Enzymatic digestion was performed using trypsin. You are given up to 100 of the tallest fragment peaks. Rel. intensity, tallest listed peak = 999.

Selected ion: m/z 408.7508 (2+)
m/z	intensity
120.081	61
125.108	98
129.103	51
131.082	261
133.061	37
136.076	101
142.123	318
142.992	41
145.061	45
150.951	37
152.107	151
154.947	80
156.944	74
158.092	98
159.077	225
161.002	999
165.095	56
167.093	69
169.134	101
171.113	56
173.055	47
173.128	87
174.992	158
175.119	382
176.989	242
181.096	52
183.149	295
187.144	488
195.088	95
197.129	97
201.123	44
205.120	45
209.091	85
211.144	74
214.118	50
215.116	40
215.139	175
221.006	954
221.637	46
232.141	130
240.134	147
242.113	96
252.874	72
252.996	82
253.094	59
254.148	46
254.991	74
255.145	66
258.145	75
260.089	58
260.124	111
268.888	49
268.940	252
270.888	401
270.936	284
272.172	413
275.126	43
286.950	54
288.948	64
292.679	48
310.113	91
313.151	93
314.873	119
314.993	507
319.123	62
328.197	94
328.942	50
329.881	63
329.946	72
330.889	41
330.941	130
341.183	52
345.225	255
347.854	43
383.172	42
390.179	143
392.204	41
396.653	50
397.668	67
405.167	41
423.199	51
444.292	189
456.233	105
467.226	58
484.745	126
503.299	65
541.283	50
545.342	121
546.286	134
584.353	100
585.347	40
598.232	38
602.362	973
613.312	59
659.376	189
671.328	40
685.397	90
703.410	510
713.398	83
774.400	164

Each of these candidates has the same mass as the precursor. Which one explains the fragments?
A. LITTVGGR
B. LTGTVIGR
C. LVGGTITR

B

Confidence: 0.99
Matched peaks:
158.092 → y1-NH3
175.119 → y1
187.144 → a2
197.129 → b2-H2O
215.116 → y2-NH3
215.139 → b2
232.141 → y2
240.134 → int. GTV-H2O
242.113 → int. TGT-H2O
254.148 → b3-H2O
258.145 → int. GTV
260.124 → int. TGT
292.679 → y6-H2O^2
328.197 → y3-NH3
345.225 → y3
444.292 → y4
545.342 → y5
584.353 → y6-H2O
602.362 → y6
685.397 → y7-H2O
703.410 → y7